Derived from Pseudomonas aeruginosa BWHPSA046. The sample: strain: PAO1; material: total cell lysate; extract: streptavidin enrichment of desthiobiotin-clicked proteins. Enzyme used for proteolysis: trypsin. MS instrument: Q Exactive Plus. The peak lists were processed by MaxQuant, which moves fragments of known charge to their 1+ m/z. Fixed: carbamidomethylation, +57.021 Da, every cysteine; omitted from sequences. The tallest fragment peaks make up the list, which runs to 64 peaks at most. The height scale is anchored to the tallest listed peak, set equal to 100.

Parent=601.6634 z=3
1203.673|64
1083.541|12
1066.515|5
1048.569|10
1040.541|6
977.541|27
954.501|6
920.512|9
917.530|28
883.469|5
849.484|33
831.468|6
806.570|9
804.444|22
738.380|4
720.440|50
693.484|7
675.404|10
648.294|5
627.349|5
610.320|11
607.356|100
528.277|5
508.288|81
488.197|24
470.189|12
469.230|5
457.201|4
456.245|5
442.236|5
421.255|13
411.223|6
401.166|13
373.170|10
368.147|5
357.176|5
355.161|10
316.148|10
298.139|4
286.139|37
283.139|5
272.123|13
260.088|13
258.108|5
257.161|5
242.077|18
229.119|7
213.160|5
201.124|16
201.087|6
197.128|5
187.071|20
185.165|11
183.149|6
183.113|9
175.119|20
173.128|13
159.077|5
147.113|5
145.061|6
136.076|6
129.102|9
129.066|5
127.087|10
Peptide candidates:
1. VGDLAK[+43.0058]QAGAEIVSFVR, fairly confident, 90%
Elemental formula: C79H131N23O25 | Theoretical neutral mass: 1801.9686 Da | Precursor error: -0.2 ppm | Intensity explained: 58% | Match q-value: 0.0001 | Protein: Elongation factor Ts (tsf, O82851) | Location: 246-262 | Residues the ladder does not order: V1-D3, L4-A5, F15-V16
Peak annotations: internal-AG 129.07, a2 129.10, y1 175.12, internal-IV-CO 185.17, internal-AE 201.09, internal-DL-CO 201.12, internal-IV 213.16, internal-DL 229.12, y2-NH3 257.16, internal-GAE 258.11, b3 272.12, internal-GDL 286.14, internal-GDLA 357.18, y3 421.26, b9^2 442.24, b5 456.25, y4 508.29, y5 607.36, b6-NH3 610.32, b6 627.35, y6 720.44, b7-NH3 738.38, y7-H2O 831.47, y7 849.48, b9 883.47, y8 920.51, b10 954.50, y9 977.54, y10 1048.57, b11-NH3 1066.52, b11 1083.54